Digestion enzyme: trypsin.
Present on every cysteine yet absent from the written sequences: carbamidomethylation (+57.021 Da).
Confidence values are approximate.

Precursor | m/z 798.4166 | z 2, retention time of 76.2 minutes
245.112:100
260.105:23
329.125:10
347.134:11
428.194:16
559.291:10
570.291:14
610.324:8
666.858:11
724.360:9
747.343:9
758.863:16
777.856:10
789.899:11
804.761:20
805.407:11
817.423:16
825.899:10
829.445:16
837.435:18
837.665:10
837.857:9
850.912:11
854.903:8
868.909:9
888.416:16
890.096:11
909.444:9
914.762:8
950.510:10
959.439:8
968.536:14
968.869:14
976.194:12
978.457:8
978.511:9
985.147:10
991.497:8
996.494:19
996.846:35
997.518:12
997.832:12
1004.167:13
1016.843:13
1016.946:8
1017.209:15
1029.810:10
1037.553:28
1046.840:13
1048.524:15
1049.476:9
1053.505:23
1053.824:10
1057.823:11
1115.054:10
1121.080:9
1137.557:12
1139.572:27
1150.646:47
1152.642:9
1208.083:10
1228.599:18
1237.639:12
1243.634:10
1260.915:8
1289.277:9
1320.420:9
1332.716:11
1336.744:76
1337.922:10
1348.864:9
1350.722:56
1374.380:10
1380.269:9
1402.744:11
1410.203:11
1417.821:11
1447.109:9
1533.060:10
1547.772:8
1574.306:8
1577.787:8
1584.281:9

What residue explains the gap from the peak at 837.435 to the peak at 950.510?
The two peaks differ by 113.075; this matches leucine or isoleucine (L/I), residue mass 113.084.

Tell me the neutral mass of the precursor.
1594.819 Da, from (m/z − 1.00728) × 2.

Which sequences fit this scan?
1. MQSVLSLIDLDYAK | secure

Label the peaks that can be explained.
* 260.11 = b2
* 329.13 = b3-18
* 347.13 = b3
* 428.19 = b4-18
* 559.29 = b5
* 724.36 = y6
* 789.90 = prec-17^2
* 837.44 = y7
* 950.51 = y8
* 1037.55 = y9
* 1150.65 = y10
* 1336.74 = y12

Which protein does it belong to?
Aminopeptidase (CPM_0474, A0A1R4A5V8), residues 610 to 623; the same sequence is also encoded elsewhere (other genes: 1).

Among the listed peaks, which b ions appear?
b2, b3 and b5.